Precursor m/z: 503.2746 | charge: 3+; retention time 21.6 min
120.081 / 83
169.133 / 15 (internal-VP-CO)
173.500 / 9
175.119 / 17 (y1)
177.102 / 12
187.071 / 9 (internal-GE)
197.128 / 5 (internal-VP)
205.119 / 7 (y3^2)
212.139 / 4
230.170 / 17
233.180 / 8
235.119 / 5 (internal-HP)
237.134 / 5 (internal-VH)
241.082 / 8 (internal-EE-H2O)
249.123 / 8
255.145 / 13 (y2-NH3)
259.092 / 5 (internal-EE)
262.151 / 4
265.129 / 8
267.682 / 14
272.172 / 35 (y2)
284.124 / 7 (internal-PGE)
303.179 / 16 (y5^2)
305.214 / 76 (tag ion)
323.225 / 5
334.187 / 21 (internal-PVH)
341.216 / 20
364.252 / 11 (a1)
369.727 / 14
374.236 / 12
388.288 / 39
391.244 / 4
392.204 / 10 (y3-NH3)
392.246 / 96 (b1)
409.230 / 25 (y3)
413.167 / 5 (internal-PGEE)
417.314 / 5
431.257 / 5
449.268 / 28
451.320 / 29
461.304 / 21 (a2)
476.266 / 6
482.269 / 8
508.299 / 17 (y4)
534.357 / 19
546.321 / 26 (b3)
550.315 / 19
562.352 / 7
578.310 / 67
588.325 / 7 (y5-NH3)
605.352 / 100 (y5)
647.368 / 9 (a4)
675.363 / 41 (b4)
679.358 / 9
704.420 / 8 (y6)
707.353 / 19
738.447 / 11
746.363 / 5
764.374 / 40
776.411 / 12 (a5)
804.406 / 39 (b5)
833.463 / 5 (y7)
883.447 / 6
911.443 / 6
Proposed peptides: {"(tmtpro)-SPGEEVPVHPR": 0.90}
Formula: C60[13C]7H107N17[15N]2O20; Monoisotopic mass: 1506.8115 Da; Intensity explained: 55%; Backbone bonds with an ion: 9 of 10; Observed mass: 1506.802 Da; Order not shown by the fragments: P2-G3

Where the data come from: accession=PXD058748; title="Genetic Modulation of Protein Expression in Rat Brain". Organism of origin: Rattus norvegicus. The digestion used trypsin. Instrument: Orbitrap Fusion; fragmentation: HCD.